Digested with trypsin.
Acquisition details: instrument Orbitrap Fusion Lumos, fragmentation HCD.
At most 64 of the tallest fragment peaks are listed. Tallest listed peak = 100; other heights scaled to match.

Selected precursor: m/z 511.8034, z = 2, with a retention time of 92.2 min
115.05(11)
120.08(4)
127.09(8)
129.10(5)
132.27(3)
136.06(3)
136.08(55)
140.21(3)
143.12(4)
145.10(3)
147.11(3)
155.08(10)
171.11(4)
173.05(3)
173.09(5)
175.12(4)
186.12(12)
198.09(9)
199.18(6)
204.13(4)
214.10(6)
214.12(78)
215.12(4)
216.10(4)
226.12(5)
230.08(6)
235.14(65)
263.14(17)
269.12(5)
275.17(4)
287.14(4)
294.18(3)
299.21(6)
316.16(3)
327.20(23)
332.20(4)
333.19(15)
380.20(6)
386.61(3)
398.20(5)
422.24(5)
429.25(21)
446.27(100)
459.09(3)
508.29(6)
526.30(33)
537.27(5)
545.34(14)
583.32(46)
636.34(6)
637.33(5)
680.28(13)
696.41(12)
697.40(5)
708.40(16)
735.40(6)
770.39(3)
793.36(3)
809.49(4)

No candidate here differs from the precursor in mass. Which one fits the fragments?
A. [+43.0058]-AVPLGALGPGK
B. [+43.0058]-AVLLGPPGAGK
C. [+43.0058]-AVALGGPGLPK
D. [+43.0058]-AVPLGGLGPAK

Answer: B

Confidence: fairly confident
Peak identities: 115.05: b1, 127.09: int GP-CO, 129.10: y1-H2O, 143.12: int LG-CO, 147.11: y1, 155.08: int GP, 171.11: int LG, 186.12: a2, 204.13: y2, 214.12: b2, 226.12: int PGA, 275.17: y3, 299.21: a3, 327.20: b3, 332.20: y4, 380.20: int PPGAG, 429.25: y5, 446.27: y10-NH3²⁺, 526.30: y6, 583.32: y7, 696.41: y8, 809.49: y9